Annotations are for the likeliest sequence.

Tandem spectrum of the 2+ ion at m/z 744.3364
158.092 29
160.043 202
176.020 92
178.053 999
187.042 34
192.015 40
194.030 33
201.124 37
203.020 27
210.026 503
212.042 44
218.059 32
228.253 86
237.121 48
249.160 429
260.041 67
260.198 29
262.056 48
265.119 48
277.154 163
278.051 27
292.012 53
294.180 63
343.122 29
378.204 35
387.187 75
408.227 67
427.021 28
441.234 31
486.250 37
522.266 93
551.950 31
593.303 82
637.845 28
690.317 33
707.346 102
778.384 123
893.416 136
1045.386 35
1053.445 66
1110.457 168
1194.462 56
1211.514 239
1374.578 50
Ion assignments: 294.180 y2 +FK | 408.227 y3 +N | 522.266 y4 +N | 593.303 y5 +A | 707.346 y6 +N | 778.384 y7 +A | 893.416 y8 +D | 1053.445 y9 +C(cam) | 1110.457 y10 +G | 1211.514 y11 +T | 1374.578 y12 +Y | 277.154 b2 +IY | 378.204 b3 +T | 1194.462 b11 | 690.317 y6-NH3 | 249.160 a2 | 218.059 int(GC(cam)) | 237.121 int(YT-CO) | 265.119 int(YT)
Possible peptides:
1. IYTGC(cam)DANANNFK	99%
Chemical formula: C63H94N18O22S
Peptide ends: one end was not made by the enzyme

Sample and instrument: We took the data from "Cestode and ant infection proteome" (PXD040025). The specimen is from Temnothorax nylanderi. Protease: trypsin. Mass spectrometer: Q Exactive HF. Fragmentation method: HCD.